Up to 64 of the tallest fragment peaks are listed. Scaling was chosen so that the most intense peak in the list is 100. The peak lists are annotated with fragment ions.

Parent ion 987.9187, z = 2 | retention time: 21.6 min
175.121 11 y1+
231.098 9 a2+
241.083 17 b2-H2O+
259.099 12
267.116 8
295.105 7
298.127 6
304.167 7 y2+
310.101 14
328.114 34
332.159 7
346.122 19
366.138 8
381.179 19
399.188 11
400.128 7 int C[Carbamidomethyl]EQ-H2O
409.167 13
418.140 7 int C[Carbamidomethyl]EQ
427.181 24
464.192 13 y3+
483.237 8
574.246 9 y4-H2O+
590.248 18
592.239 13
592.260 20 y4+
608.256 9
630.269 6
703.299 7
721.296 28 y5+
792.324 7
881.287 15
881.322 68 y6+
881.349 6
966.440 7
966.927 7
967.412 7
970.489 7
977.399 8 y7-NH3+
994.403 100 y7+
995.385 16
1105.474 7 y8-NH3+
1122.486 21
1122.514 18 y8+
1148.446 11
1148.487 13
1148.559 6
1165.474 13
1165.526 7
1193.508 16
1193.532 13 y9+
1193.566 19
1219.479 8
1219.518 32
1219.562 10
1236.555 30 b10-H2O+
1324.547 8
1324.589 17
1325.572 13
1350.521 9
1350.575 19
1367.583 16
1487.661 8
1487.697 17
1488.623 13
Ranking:
1) EENVYM[Oxidation]AKLC[Carbamidomethyl]EQC[Carbamidomethyl]ER | 99%
Molecular formula: C79H127N23O30S3
Mass error: -2.7 ppm
Share of listed intensity explained: 38%
Bond coverage: 9 of 14
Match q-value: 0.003
From protein: 14_3_3 domain-containing protein (TASK_LOCUS9529, A0A0R3WF90)
Residues: 8-22
Observed mass: 1973.823 Da

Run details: The origin of the sample is Taenia hydatigena. Enzyme: trypsin. The peptides were measured on TripleTOF 5600.